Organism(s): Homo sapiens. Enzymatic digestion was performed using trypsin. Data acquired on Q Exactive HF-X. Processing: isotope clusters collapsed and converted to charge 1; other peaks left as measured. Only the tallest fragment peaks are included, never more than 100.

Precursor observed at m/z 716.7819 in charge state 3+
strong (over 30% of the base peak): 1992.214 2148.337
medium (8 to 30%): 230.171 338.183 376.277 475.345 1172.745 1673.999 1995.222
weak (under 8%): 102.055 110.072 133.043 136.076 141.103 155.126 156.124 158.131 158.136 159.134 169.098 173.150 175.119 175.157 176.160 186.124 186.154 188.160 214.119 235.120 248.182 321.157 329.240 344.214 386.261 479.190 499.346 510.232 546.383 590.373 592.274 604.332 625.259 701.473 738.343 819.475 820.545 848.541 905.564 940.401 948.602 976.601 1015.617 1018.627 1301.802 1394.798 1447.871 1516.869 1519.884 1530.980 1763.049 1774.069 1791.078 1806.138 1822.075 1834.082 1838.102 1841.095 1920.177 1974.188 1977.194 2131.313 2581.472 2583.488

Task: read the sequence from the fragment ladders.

Precursor (3+) at m/z 716.7819: neutral mass 2147.324 Da.

The y ions, taken from the C-terminus, build up from water plus a proton (19.018):
y1 376.277: +357.259 = K(+229.16)
y2 475.345: +99.068 = V
y3 590.373: +115.028 = D
y? 1172.745: +582.372 = a stretch that the mass alone does not identify
y? 1447.871: +275.126 = a gap, perhaps F + Q
Delta mass, final y ion to intact peptide (MH+): 700.46 = a gap, perhaps K(+229.16) + N, after taking off the terminal +229.16

b ladder (N-terminus first), start = proton (1.007):
b1 344.214: +343.207 = N with the terminal +229.16
b2 701.473: +357.259 = K(+229.16)
b3 848.541: +147.068 = F
b4 905.564: +57.023 = G
b5 976.601: +71.037 = A
b? 1673.999: +697.398 = a stretch that the mass alone does not identify
From the last b ion to the whole peptide (MH+ - H2O): 456.32 = a gap, perhaps K(+229.16) + V

What the steps support is [TMT6plex]-NK[TMT6plex]FGA<gap 582.372>DVK[TMT6plex]; they leave the rest open.

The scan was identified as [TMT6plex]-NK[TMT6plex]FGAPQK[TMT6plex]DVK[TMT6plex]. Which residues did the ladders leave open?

The gap of 582.372 is PQK[TMT6plex], calculated 582.369.
The whole peptide comes to 2147.324 Da, against 2147.324 measured.

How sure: 99%
Explained peaks:
m/z 376.277: y1
m/z 475.345: y2
m/z 590.373: y3
m/z 1172.745: y6
m/z 1447.871: y9
m/z 344.214: b1
m/z 701.473: b2
m/z 848.541: b3
m/z 905.564: b4
m/z 976.601: b5
m/z 1673.999: b9
m/z 820.545: a3
m/z 948.602: a5
m/z 2148.337: prec
m/z 230.171: intact tag